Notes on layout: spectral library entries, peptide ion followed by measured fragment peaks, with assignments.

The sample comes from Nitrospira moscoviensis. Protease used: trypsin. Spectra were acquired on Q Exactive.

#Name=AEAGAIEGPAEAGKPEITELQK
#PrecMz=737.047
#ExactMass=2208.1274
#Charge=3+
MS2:
155.08, 41 int GP
173.09, 76 a2
175.12, 14
186.12, 14 int GK
200.10, 34 int AGA
201.09, 100 b2
226.12, 22 int GPA
227.10, 21 int PE
242.15, 15 int LQ
257.16, 13 y2-H2O
258.14, 19 y2-NH3
265.14, 11
266.11, 16 int EGP-H2O
272.12, 21 b3
275.17, 14 y2
283.14, 12
284.12, 12 int EGP
285.19, 14
298.14, 26 int PAE
311.13, 22 b4-H2O
329.14, 27 b4
337.15, 18
355.16, 26 int EGPA
372.18, 14 a5
388.25, 14 y3
400.18, 19 b5
426.20, 12 int PAEAG
527.25, 12
529.27, 41
600.31, 27
611.31, 11
618.34, 14 y5
713.39, 15
755.90, 22 y14++
784.42, 42 y15++
839.93, 12 y16-H2O++
848.94, 21 y16++
957.52, 75 y8
1142.64, 23 y10
1213.67, 23 y11
Posterior probability: 99%

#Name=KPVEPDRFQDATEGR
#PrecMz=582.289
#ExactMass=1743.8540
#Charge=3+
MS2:
120.08, 27 F immonium
129.07, 29
129.10, 31
147.11, 16
169.13, 30 int PV-CO
175.12, 12 y1
178.05, 27
197.13, 19 int PV
226.15, 10 b2
232.14, 26 y2
244.07, 10
272.07, 11
305.18, 10
307.21, 9 b3-H2O
326.17, 11 int PVE
403.69, 20
425.19, 13
447.21, 15
458.73, 9
467.73, 32
470.21, 15
496.72, 18
509.73, 10
518.73, 49
533.27, 32 y5
534.26, 10
536.25, 10
540.26, 21 y9++
551.76, 9
560.77, 37
564.77, 9
573.77, 34
646.30, 56 y11++
694.32, 11
702.32, 9
710.82, 46 y12++
760.36, 39 y13++
771.31, 20
808.88, 100 y14++
1084.50, 10
Posterior probability: 99%